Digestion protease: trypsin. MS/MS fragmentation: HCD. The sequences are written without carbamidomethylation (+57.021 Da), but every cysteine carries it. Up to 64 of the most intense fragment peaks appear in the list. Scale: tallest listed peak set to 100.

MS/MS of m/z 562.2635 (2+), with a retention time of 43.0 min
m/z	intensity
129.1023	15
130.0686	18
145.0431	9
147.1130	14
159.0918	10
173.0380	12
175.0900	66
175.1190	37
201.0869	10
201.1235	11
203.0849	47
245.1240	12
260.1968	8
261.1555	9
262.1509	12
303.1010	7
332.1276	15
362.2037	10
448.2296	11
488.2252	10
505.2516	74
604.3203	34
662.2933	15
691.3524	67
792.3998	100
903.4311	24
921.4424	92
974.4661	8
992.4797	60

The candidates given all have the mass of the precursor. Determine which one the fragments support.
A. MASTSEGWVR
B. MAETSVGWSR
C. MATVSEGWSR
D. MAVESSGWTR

B - MAETSVGWSR. b and y ions matched: 4 for A, 11 for B, 7 for C and 5 for D.

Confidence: 99%
Fragment assignments:
m/z 175.1190: y1
m/z 262.1509: y2
m/z 448.2296: y3
m/z 505.2516: y4
m/z 604.3203: y5
m/z 691.3524: y6
m/z 792.3998: y7
m/z 921.4424: y8
m/z 992.4797: y9
m/z 203.0849: b2
m/z 332.1276: b3
m/z 245.1240: y2-NH3
m/z 488.2252: y4-NH3
m/z 903.4311: y8-H2O
m/z 974.4661: y9-H2O
m/z 175.0900: a2
m/z 201.0869: int. AE
m/z 159.0918: imm. W